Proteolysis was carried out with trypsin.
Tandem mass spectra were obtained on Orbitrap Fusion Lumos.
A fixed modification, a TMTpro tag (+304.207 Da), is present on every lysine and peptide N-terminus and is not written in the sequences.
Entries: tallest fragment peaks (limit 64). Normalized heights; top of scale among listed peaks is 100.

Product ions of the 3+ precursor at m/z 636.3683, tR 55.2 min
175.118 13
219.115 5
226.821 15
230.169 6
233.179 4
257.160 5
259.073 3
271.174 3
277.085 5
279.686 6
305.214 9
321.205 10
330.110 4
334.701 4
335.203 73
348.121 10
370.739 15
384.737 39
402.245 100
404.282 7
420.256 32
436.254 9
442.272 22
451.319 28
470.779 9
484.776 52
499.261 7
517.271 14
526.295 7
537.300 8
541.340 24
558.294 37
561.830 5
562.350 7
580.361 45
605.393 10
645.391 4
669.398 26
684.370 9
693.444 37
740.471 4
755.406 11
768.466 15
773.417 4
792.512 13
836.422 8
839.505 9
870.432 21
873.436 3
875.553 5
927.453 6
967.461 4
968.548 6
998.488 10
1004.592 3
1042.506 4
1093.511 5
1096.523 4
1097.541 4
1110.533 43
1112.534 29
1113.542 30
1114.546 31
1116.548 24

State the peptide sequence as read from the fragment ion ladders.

The neutral mass is 1906.083 Da for the 3+ precursor at m/z 636.3683.

y ladder, read from the C-terminal end, beginning with water plus a proton (19.018):
y1 451.319: +432.301 = K(+304.21)
y2 580.361: +129.042 = E
y3 693.444: +113.083 = L/I
y4 792.512: +99.068 = V
Delta (MH+ - last y): 1114.58 = an unassigned stretch

b series, read from the N-terminus, beginning at a proton (1.007):
b1 442.272: +441.265 = H with the terminal +304.21
b2 541.340: +99.068 = V
b3 669.398: +128.058 = Q
b4 768.466: +99.068 = V
b5 839.505: +71.039 = A
b6 968.548: +129.043 = E

Given the precursor mass, the b ion at 968.548 and the y ion at 792.512 break bonds that are 147.04 apart: M(+15.99)

It matches HVQVAEM[Oxidation]VIEK, which is 1906.084 Da by calculation. The ladders do not distinguish L from I.

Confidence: firm, 99%
Fragment matches: {"internal EM[Oxidation]-H2O": 259.073, "b2++": 271.174, "internal EM[Oxidation]": 277.085, "cleaved tag": 305.214, "internal AEM[Oxidation]-H2O": 330.110, "b3++": 335.203, "internal AEM[Oxidation]": 348.121, "b4++": 384.737, "b5++": 420.256, "b1": 442.272, "y1": 451.319, "b6++": 484.776, "b2": 541.340, "b7++": 558.294, "y2-H2O": 562.350, "y2": 580.361, "b3": 669.398, "y3": 693.444, "a4": 740.471, "b4": 768.466, "y4": 792.512, "b5": 839.505, "y5-CH4SO": 875.553, "b6": 968.548, "y6-CH4SO": 1004.592}